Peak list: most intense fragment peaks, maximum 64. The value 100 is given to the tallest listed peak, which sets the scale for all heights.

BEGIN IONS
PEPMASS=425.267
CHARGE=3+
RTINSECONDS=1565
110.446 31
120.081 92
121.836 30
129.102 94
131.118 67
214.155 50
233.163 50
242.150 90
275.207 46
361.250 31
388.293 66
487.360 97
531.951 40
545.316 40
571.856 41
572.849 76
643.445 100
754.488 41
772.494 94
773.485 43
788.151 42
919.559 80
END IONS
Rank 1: IQIFEGVVLKK 99%
PTMs: none
Chemical formula: C61H104N14O15
Theoretical neutral mass: 1272.7806 Da
Matched intensity: 66%
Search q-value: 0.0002
Protein match: Large ribosomal subunit protein bL19 (rplS, A0A4P9CCZ9)
Position in protein: 39-49
Organism: Eubacterium maltosivorans
Neutral mass: 1272.779 Da
Residues the ladder does not order: I1-Q2, G6-V7
Assigned peaks:
imm. F 120.081
y1-H2O 129.102
a2 214.155
b2 242.150
y2 275.207
y3 388.293
y4 487.360
y10-H2O^2 571.856
y6 643.445
y7-H2O 754.488
y7 772.494
y8 919.559

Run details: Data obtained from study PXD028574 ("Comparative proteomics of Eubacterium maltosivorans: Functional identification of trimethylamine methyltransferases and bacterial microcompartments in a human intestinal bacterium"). Derived from Eubacterium maltosivorans. Sample conditions: material: cells; medium: basal medium with 2.5 g/L peptone and 2.5 g/L yeast extract; time: late exponential phase. Proteins were proteolysed with trypsin. Data were collected with HCD fragmentation on Orbitrap Exploris 480.